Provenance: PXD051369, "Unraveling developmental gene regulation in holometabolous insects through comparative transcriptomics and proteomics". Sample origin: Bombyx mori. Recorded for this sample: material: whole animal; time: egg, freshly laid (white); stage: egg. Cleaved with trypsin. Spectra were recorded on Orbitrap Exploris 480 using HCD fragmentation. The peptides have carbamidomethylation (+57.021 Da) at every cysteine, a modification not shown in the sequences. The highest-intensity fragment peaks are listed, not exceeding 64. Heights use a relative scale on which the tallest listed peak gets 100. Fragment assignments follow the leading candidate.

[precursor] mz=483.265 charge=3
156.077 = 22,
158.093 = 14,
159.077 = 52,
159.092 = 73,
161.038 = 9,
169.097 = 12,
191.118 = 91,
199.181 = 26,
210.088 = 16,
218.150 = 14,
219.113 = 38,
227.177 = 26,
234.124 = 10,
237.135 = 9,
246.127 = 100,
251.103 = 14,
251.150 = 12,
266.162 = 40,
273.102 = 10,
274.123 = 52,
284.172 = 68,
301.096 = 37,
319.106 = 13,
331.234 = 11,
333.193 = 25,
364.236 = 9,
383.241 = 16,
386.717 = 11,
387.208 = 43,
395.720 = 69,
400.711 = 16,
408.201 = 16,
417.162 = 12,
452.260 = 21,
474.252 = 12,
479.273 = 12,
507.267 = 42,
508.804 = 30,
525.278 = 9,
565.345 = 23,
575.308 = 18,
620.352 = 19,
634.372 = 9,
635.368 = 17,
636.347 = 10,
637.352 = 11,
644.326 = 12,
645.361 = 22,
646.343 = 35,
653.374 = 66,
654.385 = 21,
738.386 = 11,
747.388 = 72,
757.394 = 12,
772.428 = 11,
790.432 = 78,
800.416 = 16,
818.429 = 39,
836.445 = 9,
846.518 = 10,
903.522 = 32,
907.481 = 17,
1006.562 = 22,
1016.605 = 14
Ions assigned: 159.077 [b2]; 266.162 [y2-18]; 284.172 [y2]; 301.096 [b3-18]; 319.106 [b3]; 364.236 [LLH internal]; 383.241 [y3]; 387.208 [y7-17^2]; 395.720 [y7^2]; 408.201 [HGNV internal]; 452.260 [y8^2]; 508.804 [y9^2]; 565.345 [y10^2]; 636.347 [y6-17]; 645.361 [y11^2]; 653.374 [y6]; 790.432 [y7]; 903.522 [y8]; 1016.605 [y9]
ID: GTCILLHGNVVHK
Confidence: 99%
Close rivals: none close
Explained intensity: 38%; Cleavages seen: 8 of 12; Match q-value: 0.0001; Residues whose order the peaks leave open: G1-T2, G8-V10, H12-K13
Likely co-fragmented peptide: FATADELAK (2+, m/z 483.25): 218.150 [y2]; 219.113 [b2]; 331.234 [y3]; 575.308 [y5]; 646.343 [y6]; 747.388 [y7]; 818.429 [y8]